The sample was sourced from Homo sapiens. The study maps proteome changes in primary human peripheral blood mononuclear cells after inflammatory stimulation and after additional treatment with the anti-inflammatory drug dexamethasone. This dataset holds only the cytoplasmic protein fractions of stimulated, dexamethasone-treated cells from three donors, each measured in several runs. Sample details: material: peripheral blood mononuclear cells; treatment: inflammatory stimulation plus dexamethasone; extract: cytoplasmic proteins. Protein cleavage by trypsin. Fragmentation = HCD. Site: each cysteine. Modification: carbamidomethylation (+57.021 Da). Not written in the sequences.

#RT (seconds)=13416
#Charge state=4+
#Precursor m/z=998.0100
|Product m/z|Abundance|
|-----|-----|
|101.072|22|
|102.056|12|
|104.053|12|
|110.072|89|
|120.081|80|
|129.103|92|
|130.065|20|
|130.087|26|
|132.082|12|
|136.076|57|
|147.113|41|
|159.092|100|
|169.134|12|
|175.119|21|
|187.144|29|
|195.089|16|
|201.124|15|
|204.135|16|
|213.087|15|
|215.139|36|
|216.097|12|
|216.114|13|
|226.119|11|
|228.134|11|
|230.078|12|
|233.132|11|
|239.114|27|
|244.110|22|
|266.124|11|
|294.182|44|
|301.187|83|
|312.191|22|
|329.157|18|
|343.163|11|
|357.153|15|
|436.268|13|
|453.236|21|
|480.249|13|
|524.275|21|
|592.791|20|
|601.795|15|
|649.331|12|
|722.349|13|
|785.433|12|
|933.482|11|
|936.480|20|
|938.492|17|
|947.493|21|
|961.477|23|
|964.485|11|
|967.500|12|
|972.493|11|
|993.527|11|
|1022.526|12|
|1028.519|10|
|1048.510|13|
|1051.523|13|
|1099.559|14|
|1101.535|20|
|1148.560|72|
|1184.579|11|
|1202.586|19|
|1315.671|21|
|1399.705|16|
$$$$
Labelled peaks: 147.113 y1, 294.182 y2, 480.249 y4, 722.349 y6, 936.480 y8, 1148.560 y10, 1099.559 y19^2, 972.493 b8, 1101.535 b9, 1202.586 b10, 601.795 b10^2, 1315.671 b11, 964.485 b16^2, 1028.519 b17^2, 947.493 b24^3, 129.103 y1-H2O, 130.087 y1-NH3, 1184.579 b10-H2O, 592.791 b10-H2O^2, 649.331 b11-H2O^2, 187.144 internal TI-CO, 195.089 internal GH, 213.087 internal PD, 215.139 internal TI, 216.097 internal SQ, 228.134 internal NI, 266.124 internal HQ, 436.268 internal KLGH, 101.072 imm Q, 102.056 imm E, 104.053 imm M, 110.072 imm H, 120.081 imm F, 136.076 imm Y
Possible peptides: {"MSQLERNIETIINTFHQYSVKLGHPDTLNQGEFK as its M+1 isotope": "90%"}
Mods: none; Calculated mass: 3986.9949 Da; Cleavages seen: 13 of 33; Protein: Protein S100-A9 (S100A9, P06702); Residues: 5-38